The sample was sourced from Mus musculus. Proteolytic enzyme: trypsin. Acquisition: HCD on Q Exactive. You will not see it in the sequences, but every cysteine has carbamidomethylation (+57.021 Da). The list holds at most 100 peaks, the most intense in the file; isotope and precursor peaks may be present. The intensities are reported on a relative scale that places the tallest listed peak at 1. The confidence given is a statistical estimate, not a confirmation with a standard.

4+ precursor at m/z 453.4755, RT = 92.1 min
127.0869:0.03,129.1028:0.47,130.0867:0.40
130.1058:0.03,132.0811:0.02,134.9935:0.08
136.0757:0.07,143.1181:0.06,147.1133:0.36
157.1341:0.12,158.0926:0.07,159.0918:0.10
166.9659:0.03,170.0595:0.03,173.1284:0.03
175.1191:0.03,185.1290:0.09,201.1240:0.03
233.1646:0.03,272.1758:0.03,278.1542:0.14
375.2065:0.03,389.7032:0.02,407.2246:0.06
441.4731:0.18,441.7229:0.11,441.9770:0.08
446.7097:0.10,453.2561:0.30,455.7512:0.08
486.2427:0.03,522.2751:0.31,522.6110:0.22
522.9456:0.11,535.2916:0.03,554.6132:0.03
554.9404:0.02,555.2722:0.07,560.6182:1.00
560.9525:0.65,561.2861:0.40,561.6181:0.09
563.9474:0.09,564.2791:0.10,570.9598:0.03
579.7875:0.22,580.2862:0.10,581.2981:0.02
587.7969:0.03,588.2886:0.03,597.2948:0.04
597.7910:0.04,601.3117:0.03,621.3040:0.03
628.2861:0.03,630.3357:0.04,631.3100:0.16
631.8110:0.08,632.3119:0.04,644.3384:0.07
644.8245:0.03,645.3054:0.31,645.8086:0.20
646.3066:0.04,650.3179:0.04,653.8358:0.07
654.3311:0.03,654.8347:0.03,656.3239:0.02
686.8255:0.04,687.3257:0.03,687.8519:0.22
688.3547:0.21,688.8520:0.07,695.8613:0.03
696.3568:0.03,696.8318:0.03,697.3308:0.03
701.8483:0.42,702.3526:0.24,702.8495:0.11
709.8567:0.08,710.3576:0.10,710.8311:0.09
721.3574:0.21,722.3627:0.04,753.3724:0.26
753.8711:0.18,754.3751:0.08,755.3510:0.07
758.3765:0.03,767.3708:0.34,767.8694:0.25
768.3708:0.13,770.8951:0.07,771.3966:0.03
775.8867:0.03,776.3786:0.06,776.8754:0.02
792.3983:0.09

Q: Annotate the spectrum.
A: 147.1133 y1, 278.1542 y2, 522.2751 y4, 560.6182 y13^3, 588.2886 b9^2, 645.3054 b10^2, 710.8311 b11^2, 767.3708 b12^2, 129.1028 y1-18, 130.0867 y1-17, 758.3765 b12-18^2, 628.2861 int. PRENM, 136.0757 Imm-Y, 130.1058 y1-18 isotope, 560.9525 y13^3 isotope, 561.2861 y13^3 2nd isotope, 561.6181 y13^3 3rd isotope, 645.8086 b10^2 isotope, 646.3066 b10^2 2nd isotope, 767.8694 b12^2 isotope, 768.3708 b12^2 2nd isotope

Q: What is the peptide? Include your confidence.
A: MDNYRIPRENMLMK - very strong

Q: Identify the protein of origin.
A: Peroxisomal acyl-coenzyme A oxidase 1 (Acox1, Q9R0H0), residues 242 to 255 (not unique: other genes encoding it, 2).

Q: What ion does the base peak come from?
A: Identity of m/z 560.6182: y13^3 - the last 13 residues (DNYRIPRENMLMK), charge 3+.